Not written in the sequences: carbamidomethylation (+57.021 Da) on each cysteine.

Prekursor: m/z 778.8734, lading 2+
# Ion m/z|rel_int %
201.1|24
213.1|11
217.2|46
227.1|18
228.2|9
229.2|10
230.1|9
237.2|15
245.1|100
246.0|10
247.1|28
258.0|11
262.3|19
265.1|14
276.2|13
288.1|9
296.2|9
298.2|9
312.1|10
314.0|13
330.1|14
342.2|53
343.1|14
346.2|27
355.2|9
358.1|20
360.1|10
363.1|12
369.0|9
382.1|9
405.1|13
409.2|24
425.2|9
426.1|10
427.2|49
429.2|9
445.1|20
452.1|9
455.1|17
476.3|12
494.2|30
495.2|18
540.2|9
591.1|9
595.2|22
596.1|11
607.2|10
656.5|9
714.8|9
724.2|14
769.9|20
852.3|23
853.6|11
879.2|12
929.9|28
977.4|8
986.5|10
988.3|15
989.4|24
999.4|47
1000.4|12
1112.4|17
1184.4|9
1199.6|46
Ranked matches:
* DEISLFQEWFDK - high, 90%
Modifications: none | Theoretical neutral mass: 1555.7195 Da | Precursor mass error: +8.2 ppm | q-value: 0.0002 | Species: Bacillus subtilis | Residues the ladder does not order: D1-E2, F10-K12
Assigned peaks: 227.1 [b2-18], 245.1 [b2], 330.1 [a3], 358.1 [b3], 409.2 [y3], 427.2 [b4-18 or y6(2+)], 445.1 [b4], 540.2 [b5-18], 595.2 [y4], 596.1 [y4 iso1], 724.2 [y5], 769.9 [p-18(2+)], 852.3 [y6], 999.4 [y7], 1000.4 [y7 iso1], 1112.4 [y8], 1199.6 [y9]

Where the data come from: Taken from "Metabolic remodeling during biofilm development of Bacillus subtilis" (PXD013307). Taxonomy: Bacillus subtilis subsp. subtilis NCIB 3610 = ATCC 6051 = DSM 10. The protease used was trypsin. How were the ions fragmented? By HCD. Fragments were measured at unit resolution, so match them within 0.5 m/z.